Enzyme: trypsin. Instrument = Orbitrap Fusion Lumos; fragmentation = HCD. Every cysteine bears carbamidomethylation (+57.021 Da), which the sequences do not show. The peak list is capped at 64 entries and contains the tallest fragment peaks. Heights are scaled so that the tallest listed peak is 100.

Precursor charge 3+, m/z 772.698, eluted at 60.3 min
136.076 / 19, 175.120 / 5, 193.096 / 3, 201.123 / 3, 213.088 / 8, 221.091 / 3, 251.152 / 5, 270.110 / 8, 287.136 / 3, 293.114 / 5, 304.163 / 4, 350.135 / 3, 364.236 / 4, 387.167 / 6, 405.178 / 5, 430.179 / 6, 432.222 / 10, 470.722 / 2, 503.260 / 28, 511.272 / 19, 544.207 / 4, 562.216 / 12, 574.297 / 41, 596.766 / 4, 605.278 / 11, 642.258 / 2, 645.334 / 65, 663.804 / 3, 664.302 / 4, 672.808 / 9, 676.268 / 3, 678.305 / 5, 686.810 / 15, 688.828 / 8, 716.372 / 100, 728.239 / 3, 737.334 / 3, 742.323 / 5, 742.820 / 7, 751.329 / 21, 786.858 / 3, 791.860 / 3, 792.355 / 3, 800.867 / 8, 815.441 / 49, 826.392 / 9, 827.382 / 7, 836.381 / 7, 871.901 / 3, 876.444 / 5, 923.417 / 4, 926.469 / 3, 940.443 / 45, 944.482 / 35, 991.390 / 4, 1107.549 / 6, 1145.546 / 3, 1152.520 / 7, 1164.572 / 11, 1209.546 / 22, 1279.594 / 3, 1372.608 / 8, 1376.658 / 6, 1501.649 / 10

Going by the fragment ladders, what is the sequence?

Taking the precursor at m/z 772.698 with its charge of 3+, we get a neutral mass of 2315.072 Da.

y series, C-terminal residue first, counted from water plus a proton (19.018):
y1 175.120: +156.102 = R
y2 304.163: +129.043 = E
y3 432.222: +128.059 = Q
y4 503.260: +71.038 = A
y5 574.297: +71.037 = A
y6 645.334: +71.037 = A
y7 716.372: +71.038 = A
y8 815.441: +99.069 = V
y9 944.482: +129.041 = E
y10 1107.549: +163.067 = Y
y11 1164.572: +57.023 = G
y12 1279.594: +115.022 = D
y13 1376.658: +97.064 = P
Delta (MH+ - last y): 939.42 = an unresolved gap

b ladder from the N-terminus, baseline proton = 1.007:
b2 251.152: +250.145 = a gap that may be H + L/I (this step gives no order)
b3 364.236: +113.084 = L/I
b4 511.272: +147.036 = M(+15.99)
b ion 826.392: +315.120 = a gap that may be E + W (this step gives no order)
b ion 940.443: +114.051 = N
b ion 1152.520: +212.077 = a gap that may be D + P (this step gives no order)
b ion 1209.546: +57.026 = G
b ion 1372.608: +163.062 = Y
b ion 1501.649: +129.041 = E

Putting the steps together: (250.145 Da)LM(+15.99)(315.120 Da)NPDGYEVAAAAQER. This is not a full sequence. Read L as L or I.

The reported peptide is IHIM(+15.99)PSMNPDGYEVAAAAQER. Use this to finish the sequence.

250.145: IH, 250.143 by calculation
315.120: PSM, 315.125 by calculation
Whole peptide: calculated 2315.067 Da, measured 2315.072.

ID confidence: very high, 98%
Assignments: 136.076 immonium Y | 175.120 y1 | 193.096 int GY-28 | 213.088 int PD | 221.091 int GY | 251.152 b2 | 270.110 int PDG | 287.136 y2-17 | 293.114 int YE | 304.163 y2 | 350.135 int GYE | 364.236 b3 | 430.179 int PSMN | 432.222 y3 | 470.722 b8^2 | 503.260 y4 | 511.272 b4 | 562.216 int PDGYE | 574.297 y5 | 596.766 b11-17^2 | 605.278 b11^2 | 642.258 int PSMNPD | 645.334 y6 | 686.810 b12^2 | 688.828 y13^2 | 716.372 y7 | 737.334 y14-17^2 | 742.323 b13-18^2 | 742.820 b13-17^2 | 751.329 b13^2 | 791.860 b14-18^2 | 792.355 b14-17^2 | 800.867 b14^2 | 815.441 y8 | 826.392 b7 | 827.382 b15-18^2 | 836.381 b15^2 | 871.901 b16^2 | 876.444 b8-64 | 923.417 b8-17 | 926.469 y9-18 | 940.443 b8 | 944.482 y9 | 1107.549 y10 | 1145.546 b11-64 | 1152.520 b10 | 1164.572 y11 | 1209.546 b11 | 1279.594 y12 | 1372.608 b12 | 1376.658 y13 | 1501.649 b13